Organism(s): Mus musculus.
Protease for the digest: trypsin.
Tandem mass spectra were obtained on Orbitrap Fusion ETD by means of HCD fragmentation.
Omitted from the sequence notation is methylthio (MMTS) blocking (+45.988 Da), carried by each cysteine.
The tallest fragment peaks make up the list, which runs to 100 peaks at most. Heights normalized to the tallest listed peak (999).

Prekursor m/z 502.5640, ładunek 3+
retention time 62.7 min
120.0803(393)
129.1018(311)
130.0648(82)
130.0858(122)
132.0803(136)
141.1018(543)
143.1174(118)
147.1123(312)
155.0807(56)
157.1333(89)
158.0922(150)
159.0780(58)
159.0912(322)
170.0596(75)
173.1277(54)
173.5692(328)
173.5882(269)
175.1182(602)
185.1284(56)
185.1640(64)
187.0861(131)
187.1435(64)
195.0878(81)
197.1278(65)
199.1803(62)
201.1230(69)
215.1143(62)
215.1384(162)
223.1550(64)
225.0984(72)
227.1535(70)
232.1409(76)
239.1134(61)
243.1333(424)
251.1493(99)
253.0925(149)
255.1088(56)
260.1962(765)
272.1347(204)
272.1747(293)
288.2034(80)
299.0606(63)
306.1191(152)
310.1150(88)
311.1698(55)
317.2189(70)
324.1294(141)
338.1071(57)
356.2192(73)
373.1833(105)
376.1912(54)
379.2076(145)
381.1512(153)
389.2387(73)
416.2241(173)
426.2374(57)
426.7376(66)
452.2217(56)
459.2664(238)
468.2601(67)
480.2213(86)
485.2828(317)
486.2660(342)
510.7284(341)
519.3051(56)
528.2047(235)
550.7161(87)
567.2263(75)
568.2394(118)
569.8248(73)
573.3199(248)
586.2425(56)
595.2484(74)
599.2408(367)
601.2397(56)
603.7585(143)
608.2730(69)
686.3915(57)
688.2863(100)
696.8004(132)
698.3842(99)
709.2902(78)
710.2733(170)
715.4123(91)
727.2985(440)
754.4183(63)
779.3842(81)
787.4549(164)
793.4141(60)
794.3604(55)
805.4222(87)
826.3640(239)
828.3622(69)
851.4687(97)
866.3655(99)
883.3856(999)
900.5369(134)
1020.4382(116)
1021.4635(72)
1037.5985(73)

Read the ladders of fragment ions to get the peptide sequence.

Precursor: m/z 502.5640; charge: 3+; neutral mass: 1504.670 Da.

y series, reading in from the C-terminus, initial value water plus a proton (19.018):
y1 175.1182: +156.1004 = R
y2 232.1409: +57.0227 = G
y3 379.2076: +147.0667 = F
y4 528.2047: +148.9971 = C(+45.99)
y5 599.2408: +71.0361 = A
y6 727.2985: +128.0577 = Q
y7 826.3640: +99.0655 = V
y8 883.3856: +57.0216 = G
y9 1020.4382: +137.0526 = H
The whole peptide (MH+) lies 485.24 above the last y ion, matching unidentified residues

From these steps alone: (485.24 Da)HGVQACFGR.

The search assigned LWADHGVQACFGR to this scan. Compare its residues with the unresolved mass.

Gap 485.24 -> LWAD (485.227)
The whole peptide comes to 1504.670 Da, against 1504.670 measured.

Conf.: high
Fragment matches: F immonium = 120.08 | y1-NH3 = 158.09 | W immonium = 159.09 | y1 = 175.12 | y2-NH3 = 215.11 | y2 = 232.14 | a2 = 272.17 | internal DHG = 310.12 | internal ADH = 324.13 | y3 = 379.21 | internal ADHG = 381.15 | y9++ = 510.73 | y4 = 528.20 | y10++ = 568.24 | y11-NH3++ = 595.25 | y5 = 599.24 | y11++ = 603.76 | y12-NH3++ = 688.29 | y12++ = 696.80 | y6-NH3 = 710.27 | y6 = 727.30 | b7 = 779.38 | y7 = 826.36 | y8-NH3 = 866.37 | y8 = 883.39 | y9 = 1020.44